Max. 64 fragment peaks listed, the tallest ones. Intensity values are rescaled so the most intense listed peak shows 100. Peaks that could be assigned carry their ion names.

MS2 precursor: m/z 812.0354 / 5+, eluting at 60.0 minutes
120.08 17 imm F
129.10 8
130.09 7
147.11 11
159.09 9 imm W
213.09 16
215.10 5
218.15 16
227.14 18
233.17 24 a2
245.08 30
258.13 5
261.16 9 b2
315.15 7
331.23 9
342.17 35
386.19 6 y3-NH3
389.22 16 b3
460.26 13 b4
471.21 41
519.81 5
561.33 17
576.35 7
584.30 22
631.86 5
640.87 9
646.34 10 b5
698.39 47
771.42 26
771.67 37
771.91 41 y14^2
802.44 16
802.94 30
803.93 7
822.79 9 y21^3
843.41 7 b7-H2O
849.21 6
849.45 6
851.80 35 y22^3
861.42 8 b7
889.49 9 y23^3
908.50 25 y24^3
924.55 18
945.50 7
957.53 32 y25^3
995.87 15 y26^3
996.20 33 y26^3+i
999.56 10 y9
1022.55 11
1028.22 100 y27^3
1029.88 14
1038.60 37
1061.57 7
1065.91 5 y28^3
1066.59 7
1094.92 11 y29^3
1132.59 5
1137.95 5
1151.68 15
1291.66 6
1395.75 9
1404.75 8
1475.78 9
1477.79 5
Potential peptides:
#1 FIQAWQSLPDFGISYVMVRFKGSRKDEILGIANNR [90%]
PTMs: none
Calculated mass: 4055.1204 Da
Backbone bonds with an ion: 15 of 34
Species: Homo sapiens
Measured neutral mass: 4055.141 Da
Residues the ladder does not order: F1-I2, Y15-K21, G22-D26, E27-R35

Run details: The specimen is from Homo sapiens. The proteins were cleaved with trypsin. Fragmentation = HCD.